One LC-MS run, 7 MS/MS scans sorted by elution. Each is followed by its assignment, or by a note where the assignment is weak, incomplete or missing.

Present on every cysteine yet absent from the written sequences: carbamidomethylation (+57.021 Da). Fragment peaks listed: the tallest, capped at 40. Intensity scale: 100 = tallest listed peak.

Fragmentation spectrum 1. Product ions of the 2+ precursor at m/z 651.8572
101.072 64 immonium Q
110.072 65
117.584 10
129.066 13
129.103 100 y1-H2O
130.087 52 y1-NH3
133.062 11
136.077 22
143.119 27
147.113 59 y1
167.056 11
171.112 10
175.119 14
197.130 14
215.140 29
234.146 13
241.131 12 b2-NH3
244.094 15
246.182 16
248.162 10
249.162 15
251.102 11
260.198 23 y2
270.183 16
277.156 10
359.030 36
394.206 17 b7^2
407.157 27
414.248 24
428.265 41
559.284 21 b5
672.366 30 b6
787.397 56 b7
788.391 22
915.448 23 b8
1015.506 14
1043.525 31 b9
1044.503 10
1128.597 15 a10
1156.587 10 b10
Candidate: TRTEALDQQIK
Est. probability: 99%
PTMs: none
Share of listed intensity explained: 50%

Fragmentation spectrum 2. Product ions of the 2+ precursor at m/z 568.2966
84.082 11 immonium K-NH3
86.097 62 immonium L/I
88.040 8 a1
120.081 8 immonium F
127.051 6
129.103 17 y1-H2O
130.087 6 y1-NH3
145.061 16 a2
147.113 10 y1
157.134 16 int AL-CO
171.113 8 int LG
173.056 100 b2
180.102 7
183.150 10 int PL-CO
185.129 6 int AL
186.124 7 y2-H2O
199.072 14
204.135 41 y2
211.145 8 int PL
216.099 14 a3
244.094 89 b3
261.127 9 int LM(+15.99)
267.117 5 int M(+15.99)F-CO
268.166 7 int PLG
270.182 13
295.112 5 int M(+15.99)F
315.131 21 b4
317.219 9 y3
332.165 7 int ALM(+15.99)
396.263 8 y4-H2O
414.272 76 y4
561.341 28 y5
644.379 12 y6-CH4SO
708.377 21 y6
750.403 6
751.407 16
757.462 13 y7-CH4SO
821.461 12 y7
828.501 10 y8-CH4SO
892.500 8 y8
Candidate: DGAALM(+15.99)FPLGK
Est. probability: 99%
PTMs: oxidation on M6
Share of listed intensity explained: 92%

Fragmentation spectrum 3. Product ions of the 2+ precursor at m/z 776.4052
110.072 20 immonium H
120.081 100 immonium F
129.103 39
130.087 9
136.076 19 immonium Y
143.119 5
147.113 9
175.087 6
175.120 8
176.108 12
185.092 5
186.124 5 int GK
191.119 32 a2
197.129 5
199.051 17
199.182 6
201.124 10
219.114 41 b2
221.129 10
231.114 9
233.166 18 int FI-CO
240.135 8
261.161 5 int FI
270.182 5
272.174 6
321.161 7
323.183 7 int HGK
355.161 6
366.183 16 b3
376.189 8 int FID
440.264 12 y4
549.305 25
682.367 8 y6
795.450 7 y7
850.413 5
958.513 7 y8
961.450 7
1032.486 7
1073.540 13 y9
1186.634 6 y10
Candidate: AFFIDYINQHGKV
Est. probability: 99%
PTMs: none
Share of listed intensity explained: 59%

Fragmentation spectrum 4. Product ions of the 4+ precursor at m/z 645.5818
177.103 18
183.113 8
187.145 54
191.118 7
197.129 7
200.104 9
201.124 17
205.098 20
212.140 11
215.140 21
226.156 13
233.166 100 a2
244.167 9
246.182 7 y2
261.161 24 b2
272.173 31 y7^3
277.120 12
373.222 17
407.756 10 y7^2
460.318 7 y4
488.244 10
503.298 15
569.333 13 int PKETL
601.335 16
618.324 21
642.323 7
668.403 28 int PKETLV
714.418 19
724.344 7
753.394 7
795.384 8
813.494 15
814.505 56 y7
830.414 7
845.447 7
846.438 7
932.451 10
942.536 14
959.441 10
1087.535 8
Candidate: FIFGFEADNHCINTVPKETLVK
Est. probability: 60%
Close rivals: anything else, probability 40%

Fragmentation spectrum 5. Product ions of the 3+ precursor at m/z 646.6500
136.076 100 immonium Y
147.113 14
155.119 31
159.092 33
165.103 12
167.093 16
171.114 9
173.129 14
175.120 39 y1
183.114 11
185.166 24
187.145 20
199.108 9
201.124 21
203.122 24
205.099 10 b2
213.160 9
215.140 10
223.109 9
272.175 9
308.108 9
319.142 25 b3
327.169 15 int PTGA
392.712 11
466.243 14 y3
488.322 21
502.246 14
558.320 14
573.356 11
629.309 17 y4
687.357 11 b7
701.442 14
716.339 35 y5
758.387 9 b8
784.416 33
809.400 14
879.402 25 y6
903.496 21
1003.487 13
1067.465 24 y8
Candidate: FGNIPTGAIGMYSYYQR
Est. probability: 99%
PTMs: none
Share of listed intensity explained: 42%

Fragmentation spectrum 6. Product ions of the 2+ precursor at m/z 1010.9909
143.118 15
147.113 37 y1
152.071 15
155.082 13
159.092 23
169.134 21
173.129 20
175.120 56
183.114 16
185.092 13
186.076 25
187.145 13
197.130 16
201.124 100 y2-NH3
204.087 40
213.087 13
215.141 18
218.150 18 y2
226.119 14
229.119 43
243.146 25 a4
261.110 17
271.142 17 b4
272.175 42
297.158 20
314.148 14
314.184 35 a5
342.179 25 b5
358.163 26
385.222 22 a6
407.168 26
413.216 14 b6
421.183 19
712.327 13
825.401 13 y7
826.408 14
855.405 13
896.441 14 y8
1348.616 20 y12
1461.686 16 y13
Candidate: GGGVAAFIDAEHALDSEYAK
Est. probability: 99%
PTMs: none
Share of listed intensity explained: 38%

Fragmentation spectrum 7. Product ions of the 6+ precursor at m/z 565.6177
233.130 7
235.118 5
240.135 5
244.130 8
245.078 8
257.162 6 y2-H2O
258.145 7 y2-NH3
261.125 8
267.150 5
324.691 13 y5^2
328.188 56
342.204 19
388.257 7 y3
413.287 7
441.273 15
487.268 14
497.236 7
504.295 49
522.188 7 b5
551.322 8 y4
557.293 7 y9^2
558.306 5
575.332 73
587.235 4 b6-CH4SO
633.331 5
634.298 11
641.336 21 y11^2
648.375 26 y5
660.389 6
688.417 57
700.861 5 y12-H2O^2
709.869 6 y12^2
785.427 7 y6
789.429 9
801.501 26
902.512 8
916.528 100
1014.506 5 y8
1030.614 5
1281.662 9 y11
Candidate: AM(+15.99)STDEFFDKLEAEVLKHPAVNDHPYLQK
Est. probability: 90%
PTMs: oxidation on M2
Share of listed intensity explained: 21%

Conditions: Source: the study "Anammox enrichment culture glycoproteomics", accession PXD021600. Species listed for the study: Candidatus Kuenenia stuttgartensis and Candidatus Brocadia sapporoensis. Experimental condition: material: enrichment culture biomass. Proteolysis: trypsin. Instrument = Q Exactive; fragmentation = HCD.